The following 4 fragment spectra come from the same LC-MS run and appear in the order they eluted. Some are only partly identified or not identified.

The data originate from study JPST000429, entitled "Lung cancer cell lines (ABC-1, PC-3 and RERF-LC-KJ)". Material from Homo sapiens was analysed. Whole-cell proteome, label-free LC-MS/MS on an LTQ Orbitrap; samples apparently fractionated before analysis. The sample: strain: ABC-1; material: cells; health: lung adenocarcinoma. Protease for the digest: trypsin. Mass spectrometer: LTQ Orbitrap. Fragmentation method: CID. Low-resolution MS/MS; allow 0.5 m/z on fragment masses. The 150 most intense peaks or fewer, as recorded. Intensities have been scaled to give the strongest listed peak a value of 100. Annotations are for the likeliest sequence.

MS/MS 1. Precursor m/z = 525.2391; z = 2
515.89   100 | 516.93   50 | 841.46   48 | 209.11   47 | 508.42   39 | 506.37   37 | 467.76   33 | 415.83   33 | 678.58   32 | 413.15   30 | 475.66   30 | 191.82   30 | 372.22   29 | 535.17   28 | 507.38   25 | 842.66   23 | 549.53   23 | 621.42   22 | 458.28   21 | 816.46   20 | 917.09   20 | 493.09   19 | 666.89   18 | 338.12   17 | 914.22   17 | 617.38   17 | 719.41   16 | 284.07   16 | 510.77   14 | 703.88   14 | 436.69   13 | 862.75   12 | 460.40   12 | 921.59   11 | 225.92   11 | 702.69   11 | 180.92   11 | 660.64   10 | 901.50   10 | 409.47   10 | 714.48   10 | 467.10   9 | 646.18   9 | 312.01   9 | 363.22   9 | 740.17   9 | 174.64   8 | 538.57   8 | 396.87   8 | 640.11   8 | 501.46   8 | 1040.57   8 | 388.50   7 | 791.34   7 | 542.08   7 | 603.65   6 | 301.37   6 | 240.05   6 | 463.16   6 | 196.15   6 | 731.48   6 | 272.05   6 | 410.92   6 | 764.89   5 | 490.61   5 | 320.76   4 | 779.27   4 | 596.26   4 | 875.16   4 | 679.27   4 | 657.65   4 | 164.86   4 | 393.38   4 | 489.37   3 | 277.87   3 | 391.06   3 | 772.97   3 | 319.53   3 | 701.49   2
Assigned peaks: 209.11 [b2], 301.37 [y3-H2O], 372.22 [b3], 501.46 [b4], 515.89 [p-H2O²⁺], 549.53 [y5], 678.58 [y6], 731.48 [b6], 841.46 [y7], 842.66 [y7 13C]
Possible identities:
1) AHYETEGSR (confidence 0.80)
Measured neutral mass: 1048.464 Da

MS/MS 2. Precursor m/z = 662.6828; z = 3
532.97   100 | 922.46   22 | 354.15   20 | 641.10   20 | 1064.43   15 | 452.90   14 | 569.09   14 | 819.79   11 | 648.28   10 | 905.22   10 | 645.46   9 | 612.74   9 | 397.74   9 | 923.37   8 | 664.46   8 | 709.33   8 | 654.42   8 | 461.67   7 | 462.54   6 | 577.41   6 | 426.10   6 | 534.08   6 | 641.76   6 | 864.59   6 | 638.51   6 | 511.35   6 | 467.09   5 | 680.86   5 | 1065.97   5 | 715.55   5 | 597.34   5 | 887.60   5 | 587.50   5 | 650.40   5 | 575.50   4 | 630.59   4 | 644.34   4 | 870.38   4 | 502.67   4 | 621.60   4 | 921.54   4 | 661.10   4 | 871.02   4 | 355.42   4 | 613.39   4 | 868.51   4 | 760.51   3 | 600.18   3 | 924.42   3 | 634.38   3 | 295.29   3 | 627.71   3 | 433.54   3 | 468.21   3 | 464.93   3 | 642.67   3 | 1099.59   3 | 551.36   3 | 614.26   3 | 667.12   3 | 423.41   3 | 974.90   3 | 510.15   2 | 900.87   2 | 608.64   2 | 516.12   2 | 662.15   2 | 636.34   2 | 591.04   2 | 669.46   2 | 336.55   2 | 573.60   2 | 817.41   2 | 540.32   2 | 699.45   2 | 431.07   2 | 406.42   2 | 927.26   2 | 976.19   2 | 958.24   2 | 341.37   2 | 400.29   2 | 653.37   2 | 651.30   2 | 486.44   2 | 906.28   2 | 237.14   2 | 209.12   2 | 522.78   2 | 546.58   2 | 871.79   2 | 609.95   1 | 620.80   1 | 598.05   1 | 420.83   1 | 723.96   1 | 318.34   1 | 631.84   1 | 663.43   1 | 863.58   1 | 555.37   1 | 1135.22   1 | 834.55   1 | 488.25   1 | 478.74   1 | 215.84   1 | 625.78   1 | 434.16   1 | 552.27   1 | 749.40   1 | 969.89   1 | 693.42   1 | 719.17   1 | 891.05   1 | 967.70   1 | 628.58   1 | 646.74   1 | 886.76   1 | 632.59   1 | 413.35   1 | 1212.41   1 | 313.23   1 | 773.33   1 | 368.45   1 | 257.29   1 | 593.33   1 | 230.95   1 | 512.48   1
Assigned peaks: 354.15 [b4], 532.97 [b12²⁺], 648.28 [y5-NH3], 900.87 [y17²⁺], 922.46 [y7], 923.37 [y7 13C], 1064.43 [b12]
Possible identities:
1) GKAPSSPGGSTHAWLYLTR (confidence 0.85)
Monoisotopic mass: 1985.0119 Da | Bond coverage: 3 of 18 | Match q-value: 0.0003 | From protein: B-cell acute lymphoblastic leukemia-expressed protein (BLACE, A4D250) | Measured neutral mass: 1985.027 Da

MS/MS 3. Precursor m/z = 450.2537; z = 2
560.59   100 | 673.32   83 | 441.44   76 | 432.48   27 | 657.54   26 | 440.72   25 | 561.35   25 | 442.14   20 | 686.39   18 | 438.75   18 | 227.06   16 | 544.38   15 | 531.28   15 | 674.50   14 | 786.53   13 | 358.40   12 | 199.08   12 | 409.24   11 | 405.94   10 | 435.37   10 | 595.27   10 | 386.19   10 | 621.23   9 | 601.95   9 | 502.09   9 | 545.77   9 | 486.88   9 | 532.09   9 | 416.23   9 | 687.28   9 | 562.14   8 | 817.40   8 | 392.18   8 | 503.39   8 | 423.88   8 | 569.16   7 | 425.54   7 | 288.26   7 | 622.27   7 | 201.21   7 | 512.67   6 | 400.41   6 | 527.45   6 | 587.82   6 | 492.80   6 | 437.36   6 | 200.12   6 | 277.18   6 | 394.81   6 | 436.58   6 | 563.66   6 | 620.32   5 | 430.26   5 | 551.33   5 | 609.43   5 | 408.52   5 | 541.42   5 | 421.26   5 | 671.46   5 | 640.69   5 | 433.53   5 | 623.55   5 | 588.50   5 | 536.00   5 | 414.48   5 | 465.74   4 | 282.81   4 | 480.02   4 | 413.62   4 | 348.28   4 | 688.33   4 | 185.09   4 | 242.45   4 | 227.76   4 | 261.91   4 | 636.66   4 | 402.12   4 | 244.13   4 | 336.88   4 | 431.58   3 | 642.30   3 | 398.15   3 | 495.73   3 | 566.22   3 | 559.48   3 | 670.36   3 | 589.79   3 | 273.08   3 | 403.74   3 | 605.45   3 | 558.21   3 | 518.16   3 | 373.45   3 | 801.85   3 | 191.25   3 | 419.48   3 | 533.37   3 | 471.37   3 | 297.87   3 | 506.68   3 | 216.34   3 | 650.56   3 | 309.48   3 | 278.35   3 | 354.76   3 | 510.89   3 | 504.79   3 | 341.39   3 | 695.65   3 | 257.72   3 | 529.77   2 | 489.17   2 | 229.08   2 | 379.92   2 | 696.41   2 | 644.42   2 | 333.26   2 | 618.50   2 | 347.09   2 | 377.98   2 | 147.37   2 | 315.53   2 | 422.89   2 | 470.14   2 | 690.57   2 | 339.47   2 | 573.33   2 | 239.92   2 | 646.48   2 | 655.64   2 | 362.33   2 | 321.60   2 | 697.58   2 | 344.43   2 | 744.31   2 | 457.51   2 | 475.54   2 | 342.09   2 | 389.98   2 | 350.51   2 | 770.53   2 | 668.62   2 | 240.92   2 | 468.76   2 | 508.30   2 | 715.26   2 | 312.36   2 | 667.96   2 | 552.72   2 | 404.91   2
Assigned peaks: -
Possible identities: not identified
Measured neutral mass: 898.493 Da

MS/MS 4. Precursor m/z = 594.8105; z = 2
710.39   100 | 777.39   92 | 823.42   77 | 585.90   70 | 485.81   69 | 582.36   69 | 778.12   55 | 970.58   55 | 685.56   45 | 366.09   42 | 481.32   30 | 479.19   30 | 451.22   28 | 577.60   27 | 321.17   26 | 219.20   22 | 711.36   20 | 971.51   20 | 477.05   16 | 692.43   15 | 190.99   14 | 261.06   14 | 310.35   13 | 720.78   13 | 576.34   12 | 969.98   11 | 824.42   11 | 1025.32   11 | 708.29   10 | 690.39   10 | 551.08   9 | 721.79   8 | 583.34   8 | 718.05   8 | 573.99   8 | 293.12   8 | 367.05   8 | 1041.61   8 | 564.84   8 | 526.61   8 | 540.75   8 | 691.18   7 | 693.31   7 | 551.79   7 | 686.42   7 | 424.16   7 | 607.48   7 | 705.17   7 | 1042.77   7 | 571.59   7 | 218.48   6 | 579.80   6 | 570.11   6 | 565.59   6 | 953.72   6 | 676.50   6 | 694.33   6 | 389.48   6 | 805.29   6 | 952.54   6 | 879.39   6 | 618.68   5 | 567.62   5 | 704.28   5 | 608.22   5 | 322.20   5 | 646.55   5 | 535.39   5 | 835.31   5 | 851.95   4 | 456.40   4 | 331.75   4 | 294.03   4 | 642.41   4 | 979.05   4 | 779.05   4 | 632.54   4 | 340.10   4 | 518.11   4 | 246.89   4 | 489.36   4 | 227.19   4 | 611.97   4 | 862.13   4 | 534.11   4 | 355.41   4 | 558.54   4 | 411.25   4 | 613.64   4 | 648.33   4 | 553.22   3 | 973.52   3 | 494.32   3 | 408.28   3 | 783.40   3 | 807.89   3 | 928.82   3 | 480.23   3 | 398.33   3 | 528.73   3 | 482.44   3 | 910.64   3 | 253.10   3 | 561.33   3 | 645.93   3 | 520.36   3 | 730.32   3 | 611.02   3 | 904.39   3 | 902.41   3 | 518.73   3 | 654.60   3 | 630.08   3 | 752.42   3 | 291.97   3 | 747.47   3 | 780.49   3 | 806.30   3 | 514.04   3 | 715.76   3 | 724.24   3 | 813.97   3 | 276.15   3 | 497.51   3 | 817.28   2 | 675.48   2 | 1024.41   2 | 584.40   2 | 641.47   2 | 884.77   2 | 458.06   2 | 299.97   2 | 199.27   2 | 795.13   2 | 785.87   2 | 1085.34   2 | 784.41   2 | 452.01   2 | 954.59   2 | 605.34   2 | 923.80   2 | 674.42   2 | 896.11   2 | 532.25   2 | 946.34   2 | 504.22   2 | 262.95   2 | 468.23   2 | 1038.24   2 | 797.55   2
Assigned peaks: 293.12 [y2-NH3], 310.35 [y2], 366.09 [b3], 367.05 [b3 13C], 451.22 [a4 or y4-NH3], 468.23 [y4], 479.19 [b4], 480.23 [b4 13C], 582.36 [y5], 583.34 [y5 13C], 585.90 [p-H2O²⁺], 692.43 [y6-H2O], 704.28 [b6-NH3], 710.39 [y6], 711.36 [y6 13C], 823.42 [y7], 824.42 [y7 13C], 879.39 [b8]
Possible identities:
1) MAYLKNASYK (confidence 0.40)
2) MALYKNASYK (confidence 0.35)
Measured neutral mass: 1187.606 Da